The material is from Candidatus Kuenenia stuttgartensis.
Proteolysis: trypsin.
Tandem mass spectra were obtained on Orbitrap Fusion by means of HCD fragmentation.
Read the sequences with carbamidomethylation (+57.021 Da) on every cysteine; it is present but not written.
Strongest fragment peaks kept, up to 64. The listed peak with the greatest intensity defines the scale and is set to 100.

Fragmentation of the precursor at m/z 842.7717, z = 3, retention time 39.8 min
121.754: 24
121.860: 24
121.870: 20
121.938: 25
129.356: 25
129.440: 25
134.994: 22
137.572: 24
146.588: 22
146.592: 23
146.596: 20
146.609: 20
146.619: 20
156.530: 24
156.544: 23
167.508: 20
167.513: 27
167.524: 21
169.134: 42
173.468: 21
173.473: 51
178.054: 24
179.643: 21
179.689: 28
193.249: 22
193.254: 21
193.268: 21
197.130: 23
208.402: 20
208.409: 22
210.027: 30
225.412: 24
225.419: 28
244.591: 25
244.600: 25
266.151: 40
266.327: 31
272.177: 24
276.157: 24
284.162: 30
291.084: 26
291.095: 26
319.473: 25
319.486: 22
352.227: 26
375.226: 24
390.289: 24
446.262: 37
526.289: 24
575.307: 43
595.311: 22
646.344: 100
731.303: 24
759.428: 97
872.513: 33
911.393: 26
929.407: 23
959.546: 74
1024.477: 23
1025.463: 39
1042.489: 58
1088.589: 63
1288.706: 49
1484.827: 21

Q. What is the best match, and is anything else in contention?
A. WIDDNSPTLPVSLESLLAEAVEK
Match confidence: almost certain

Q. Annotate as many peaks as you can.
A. 276.157 y2, 375.226 y3, 446.262 y4, 575.307 y5, 646.344 y6, 759.428 y7, 872.513 y8, 959.546 y9, 1088.589 y10, 1288.706 y12, 1484.827 y14, 731.303 b6, 929.407 b8, 1042.489 b9, 911.393 b8-18, 1024.477 b9-18, 1025.463 b9-17, 272.177 a2, 169.134 internal PV-28, 197.130 internal PV, 266.151 internal PVS-18, 284.162 internal PVS, 526.289 internal PVSLE